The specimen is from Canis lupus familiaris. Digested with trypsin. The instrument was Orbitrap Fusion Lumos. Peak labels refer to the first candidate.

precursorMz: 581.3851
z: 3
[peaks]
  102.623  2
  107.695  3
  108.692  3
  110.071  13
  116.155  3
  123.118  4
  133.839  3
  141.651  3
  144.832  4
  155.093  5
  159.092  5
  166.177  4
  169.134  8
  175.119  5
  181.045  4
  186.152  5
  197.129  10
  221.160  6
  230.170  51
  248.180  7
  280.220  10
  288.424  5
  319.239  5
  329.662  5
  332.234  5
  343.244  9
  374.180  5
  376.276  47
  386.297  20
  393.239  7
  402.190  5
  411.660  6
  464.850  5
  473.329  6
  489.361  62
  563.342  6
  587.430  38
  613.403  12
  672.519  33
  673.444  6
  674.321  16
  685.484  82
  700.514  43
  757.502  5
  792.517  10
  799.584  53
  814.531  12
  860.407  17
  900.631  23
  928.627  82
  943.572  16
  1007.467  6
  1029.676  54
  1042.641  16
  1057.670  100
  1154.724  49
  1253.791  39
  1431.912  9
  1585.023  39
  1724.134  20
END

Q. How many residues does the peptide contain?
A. Number of residues: 9.

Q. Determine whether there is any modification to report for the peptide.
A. Yes (a TMT 6/10/11-plex tag on the N-terminus, a TMT 6/10/11-plex tag on K1 and a TMT 6/10/11-plex tag on K9).

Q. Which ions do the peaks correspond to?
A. 169.13 = int. PV-CO, 197.13 = int. PV, 230.17 = whole tag, 343.24 = y4^2+, 376.28 = y1, 489.36 = y2, 587.43 = b1, 672.52 = a2, 685.48 = y4, 700.51 = b2, 799.58 = b3, 814.53 = y5, 900.63 = a4, 928.63 = b4, 943.57 = y6, 1029.68 = a5, 1042.64 = y7, 1057.67 = b5, 1154.72 = b6, 1253.79 = b7

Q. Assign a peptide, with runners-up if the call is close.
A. (tmt)-K(tmt)IVEEPVLK(tmt) [confident, 99%]

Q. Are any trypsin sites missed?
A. 1, namely after K1.